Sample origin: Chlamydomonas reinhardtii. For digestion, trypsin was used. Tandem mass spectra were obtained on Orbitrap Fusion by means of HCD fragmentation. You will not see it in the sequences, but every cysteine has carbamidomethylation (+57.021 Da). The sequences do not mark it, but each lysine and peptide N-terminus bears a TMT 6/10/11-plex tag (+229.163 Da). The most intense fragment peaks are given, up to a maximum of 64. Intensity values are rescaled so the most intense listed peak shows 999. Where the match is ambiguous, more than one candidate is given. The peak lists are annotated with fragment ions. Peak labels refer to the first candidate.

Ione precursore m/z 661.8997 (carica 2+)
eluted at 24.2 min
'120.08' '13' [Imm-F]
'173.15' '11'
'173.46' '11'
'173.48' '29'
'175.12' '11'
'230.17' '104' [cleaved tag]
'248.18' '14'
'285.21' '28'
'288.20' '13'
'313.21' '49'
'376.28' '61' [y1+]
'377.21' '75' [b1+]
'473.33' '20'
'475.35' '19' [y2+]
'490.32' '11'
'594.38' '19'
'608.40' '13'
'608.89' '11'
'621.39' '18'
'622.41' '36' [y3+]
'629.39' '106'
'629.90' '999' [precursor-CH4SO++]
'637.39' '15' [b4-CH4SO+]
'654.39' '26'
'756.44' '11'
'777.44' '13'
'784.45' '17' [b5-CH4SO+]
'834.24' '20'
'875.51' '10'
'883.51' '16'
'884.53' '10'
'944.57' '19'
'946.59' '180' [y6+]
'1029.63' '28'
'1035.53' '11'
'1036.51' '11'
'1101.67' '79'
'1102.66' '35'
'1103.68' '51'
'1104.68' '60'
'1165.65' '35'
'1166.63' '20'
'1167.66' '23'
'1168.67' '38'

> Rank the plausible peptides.
M(+15.99)PNLFVK (confidence 98%)

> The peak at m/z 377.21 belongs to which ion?
m/z 377.21 represents b1+, namely the first residue (M), charge 1+.

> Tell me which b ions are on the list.
b1.

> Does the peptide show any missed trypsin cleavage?
None present.